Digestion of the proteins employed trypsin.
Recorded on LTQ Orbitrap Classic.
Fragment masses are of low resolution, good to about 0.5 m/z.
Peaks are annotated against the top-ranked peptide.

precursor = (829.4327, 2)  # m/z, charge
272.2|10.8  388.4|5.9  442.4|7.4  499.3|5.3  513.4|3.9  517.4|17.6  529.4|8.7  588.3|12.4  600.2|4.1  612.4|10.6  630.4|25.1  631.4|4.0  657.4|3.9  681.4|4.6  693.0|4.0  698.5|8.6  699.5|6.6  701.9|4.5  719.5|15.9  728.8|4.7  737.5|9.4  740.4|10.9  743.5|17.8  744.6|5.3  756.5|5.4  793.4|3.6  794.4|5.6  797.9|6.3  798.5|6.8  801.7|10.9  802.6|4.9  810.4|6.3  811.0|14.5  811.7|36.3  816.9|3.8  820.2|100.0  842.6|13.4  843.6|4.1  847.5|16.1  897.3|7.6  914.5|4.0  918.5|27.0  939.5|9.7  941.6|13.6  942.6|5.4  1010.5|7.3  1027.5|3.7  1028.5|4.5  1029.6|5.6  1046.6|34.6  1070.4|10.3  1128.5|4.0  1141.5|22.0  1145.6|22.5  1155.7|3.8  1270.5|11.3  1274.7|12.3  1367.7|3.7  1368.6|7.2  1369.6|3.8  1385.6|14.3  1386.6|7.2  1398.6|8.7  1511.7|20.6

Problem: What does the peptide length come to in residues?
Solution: 15 residues in total.

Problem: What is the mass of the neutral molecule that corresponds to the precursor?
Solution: Computed: 1656.851 Da. Method: (m/z − 1.00728) × 2.

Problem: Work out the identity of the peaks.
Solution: [(820.2, "precursor-H2O^2+"), (1046.6, "y9"), (918.5, "y8"), (1145.6, "y10"), (1141.5, "b11"), (1511.7, "b14"), (517.4, "y4"), (847.5, "y7"), (719.5, "y6"), (1385.6, "y12-NH3"), (588.3, "y5"), (1274.7, "y11"), (1270.5, "b12"), (740.4, "b7"), (612.4, "b6"), (1070.4, "b10"), (939.5, "b9"), (737.5, "y13^2+"), (1398.6, "b13"), (1386.6, "y12-NH3 isotope"), (388.4, "y3"), (794.4, "b8-NH3"), (1029.6, "y9-NH3"), (499.3, "y4-H2O"), (701.9, "y12^2+"), (1028.5, "y9-H2O"), (1128.5, "y10-NH3"), (513.4, "b5"), (793.4, "b8-H2O")]

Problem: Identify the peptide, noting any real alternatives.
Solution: LAAQEVQAQMAEQLK (near certain, 99%)

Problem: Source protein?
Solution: Orotidine 5'-phosphate decarboxylase (pyrF, A0A139JS46), residues 257 to 271.

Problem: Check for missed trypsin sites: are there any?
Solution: The peptide contains none.